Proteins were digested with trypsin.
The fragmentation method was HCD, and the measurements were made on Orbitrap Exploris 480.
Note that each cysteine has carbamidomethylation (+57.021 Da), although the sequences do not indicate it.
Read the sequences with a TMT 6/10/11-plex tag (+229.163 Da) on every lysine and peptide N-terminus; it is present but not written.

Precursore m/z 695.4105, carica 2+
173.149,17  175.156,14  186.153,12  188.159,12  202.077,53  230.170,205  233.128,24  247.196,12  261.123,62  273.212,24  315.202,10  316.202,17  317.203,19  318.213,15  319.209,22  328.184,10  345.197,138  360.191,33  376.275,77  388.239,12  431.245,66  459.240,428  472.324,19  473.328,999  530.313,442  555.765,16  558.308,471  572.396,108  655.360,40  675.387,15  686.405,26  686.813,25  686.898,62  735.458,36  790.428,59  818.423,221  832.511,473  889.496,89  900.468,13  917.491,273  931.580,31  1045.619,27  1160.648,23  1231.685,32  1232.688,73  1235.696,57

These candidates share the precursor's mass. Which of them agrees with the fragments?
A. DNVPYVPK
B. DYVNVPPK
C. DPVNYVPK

Answer: A
Counting the matched b and y ions gives 13 for A, 5 for B and 9 for C.

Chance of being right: 0.99
Ion assignments:
* 230.170 = intact tag
* 233.128 = internal PY-CO
* 261.123 = internal PY
* 317.203 = a1
* 345.197 = b1
* 360.191 = internal VPY
* 376.275 = y1
* 431.245 = a2
* 459.240 = b2
* 473.328 = y2
* 530.313 = a3
* 558.308 = b3
* 572.396 = y3
* 655.360 = b4
* 686.405 = parent-H2O^2
* 686.898 = parent-NH3^2
* 735.458 = y4
* 790.428 = a5
* 818.423 = b5
* 832.511 = y5
* 889.496 = a6
* 900.468 = b6-NH3
* 917.491 = b6
* 931.580 = y6
* 1045.619 = y7